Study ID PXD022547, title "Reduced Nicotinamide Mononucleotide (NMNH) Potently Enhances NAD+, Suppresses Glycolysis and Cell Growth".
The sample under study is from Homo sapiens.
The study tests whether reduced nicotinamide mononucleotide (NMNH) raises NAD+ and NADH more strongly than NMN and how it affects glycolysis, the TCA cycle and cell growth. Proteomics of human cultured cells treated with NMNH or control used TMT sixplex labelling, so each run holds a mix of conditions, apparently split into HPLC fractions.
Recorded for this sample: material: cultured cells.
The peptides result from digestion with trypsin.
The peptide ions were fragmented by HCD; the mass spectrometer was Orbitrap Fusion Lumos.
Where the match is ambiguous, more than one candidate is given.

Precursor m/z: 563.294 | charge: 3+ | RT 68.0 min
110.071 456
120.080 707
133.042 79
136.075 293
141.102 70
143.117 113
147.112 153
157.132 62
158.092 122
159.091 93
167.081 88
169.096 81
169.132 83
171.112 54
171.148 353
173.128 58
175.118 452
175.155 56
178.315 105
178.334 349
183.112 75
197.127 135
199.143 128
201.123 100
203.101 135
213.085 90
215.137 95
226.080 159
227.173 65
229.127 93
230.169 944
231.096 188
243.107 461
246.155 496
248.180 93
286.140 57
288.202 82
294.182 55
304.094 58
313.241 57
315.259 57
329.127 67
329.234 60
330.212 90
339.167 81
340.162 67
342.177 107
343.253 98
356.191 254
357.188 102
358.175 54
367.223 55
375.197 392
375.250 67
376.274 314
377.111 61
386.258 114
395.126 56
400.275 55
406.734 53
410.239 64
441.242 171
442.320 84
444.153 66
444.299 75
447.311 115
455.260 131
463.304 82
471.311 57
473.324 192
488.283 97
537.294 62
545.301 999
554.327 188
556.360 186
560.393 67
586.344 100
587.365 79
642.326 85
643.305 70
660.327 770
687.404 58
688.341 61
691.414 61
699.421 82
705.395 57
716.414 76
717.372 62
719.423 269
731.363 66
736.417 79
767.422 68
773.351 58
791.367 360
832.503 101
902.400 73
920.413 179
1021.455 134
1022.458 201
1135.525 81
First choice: VVNQLLTEMDGLEAR (99%)
Modified residues: none
Formula: C71H122N20O25S
Explained intensity: 38%
Source protein: Nuclear valosin-containing protein-like (NVL, O15381)
Residues: 701-715
Observed mass: 1686.860 Da
Ions assigned: y1 at 175.118, y2 at 246.155, y3 at 375.197, y4 at 488.283, y5 at 545.301, y6 at 660.327, y7 at 791.367, y8 at 920.413, y9 at 1021.455, y12²⁺ at 688.341, b2 at 199.143, b4 at 441.242, b5 at 554.327, y1-NH3 at 158.092, y2-NH3 at 229.127, y3-H2O at 357.188, y6-NH3 at 643.305, y7-H2O at 773.351, y8-H2O at 902.400, a2 at 171.148, internal DGL at 286.140, internal MDG at 304.094, internal VNQ at 342.177, internal NQL at 356.191, internal VNQL at 455.260